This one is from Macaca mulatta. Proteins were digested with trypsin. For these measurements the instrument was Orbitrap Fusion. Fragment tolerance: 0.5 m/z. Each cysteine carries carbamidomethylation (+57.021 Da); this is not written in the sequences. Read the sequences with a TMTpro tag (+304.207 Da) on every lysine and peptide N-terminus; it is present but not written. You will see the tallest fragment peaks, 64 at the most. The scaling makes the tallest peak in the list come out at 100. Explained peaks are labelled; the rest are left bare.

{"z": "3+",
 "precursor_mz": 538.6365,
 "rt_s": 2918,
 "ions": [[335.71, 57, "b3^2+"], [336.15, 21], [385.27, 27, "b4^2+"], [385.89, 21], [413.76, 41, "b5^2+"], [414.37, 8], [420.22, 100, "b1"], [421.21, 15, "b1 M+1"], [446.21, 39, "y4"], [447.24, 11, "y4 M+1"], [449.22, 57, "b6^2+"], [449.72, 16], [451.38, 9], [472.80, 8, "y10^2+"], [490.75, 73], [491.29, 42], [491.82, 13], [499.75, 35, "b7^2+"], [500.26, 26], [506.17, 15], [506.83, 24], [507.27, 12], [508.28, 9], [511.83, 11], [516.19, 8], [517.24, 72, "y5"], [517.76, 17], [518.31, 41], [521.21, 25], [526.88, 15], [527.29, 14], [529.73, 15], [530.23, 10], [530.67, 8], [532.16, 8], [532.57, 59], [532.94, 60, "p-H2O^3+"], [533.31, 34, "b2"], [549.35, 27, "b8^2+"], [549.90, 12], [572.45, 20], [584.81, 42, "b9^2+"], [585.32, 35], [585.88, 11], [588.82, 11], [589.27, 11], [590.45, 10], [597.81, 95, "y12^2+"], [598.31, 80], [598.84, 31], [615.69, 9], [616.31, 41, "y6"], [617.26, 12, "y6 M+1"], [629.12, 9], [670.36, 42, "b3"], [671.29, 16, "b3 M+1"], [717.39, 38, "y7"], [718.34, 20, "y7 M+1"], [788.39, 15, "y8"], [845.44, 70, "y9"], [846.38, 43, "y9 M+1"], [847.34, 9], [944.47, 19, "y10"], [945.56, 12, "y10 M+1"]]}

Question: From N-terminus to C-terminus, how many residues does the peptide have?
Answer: 13 residues long.

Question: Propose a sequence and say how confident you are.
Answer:
1. DLHVGATVAPSSR (0.99)

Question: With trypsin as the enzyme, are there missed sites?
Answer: It has none.

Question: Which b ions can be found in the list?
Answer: b1, b2, b3, b4, b5, b6, b7, b8 and b9.